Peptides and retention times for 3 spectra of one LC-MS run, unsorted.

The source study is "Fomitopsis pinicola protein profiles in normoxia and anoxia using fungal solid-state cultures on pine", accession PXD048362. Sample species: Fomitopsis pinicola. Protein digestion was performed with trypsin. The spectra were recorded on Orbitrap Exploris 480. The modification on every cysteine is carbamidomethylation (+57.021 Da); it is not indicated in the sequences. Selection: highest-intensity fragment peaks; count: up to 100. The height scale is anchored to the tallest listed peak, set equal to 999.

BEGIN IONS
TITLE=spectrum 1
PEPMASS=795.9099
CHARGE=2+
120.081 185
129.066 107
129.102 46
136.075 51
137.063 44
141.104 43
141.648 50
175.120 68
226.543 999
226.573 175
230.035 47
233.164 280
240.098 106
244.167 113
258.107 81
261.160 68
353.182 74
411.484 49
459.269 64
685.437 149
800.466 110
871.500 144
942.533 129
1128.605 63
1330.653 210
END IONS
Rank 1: FISDGEAAN[+0.9840]GNILLR
Estimated probability: 98%
Annotation: 233.164 (a2), 1330.653 (y13), 120.081 (F immonium), 685.437 (y6), 871.500 (y8), 942.533 (y9), 800.466 (y7), 240.098 (int GEA-H2O), 258.107 (int GEA), 175.120 (y1), 261.160 (b2), 1128.605 (y11)
tR = 68.8 min

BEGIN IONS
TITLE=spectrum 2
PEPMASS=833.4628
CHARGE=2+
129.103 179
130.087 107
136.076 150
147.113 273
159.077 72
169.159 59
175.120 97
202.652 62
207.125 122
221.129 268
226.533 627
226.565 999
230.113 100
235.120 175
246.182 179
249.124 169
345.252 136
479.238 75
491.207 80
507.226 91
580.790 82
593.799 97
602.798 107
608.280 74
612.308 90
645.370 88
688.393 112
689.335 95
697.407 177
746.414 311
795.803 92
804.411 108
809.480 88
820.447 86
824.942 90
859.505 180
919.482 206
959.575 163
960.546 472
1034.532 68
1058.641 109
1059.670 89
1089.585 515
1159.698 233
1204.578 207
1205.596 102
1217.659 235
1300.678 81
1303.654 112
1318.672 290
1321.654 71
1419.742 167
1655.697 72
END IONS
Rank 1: SANPHTVLVDTSVVVK
Estimated probability: 99%
Annotation: 147.113 (y1), 1159.698 (y11), 129.103 (y1-H2O), 246.182 (y2), 697.407 (y13++), 959.575 (y9), 345.252 (y3), 688.393 (y13-H2O++), 1303.654 (b13-H2O), 1058.641 (y10), 602.798 (b12-H2O++), 130.087 (y1-NH3), 1205.596 (b12-NH3), 689.335 (b7-H2O), 507.226 (b5), 824.942 (prec-NH3++), 820.447 (b8), 479.238 (a5), 608.280 (b6), 159.077 (b2), 1034.532 (b10)
tR = 60.9 min

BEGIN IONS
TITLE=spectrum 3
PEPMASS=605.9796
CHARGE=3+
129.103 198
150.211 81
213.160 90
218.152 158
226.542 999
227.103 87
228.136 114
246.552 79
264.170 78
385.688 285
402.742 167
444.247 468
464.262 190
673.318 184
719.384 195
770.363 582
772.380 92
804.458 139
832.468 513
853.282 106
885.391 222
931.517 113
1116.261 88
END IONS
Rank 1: VQVHPTGLVDPNDPQ[+0.9840]AK
Estimated probability: 95%
Annotation: 770.363 (y7), 832.468 (b8), 444.247 (y4), 385.688 (y7++), 885.391 (y8), 129.103 (y1-H2O), 719.384 (b7), 464.262 (b4), 673.318 (y6), 218.152 (y2), 228.136 (b2), 931.517 (b9), 213.160 (int LV), 227.103 (int PQ[+0.9840])
tR = 35.9 min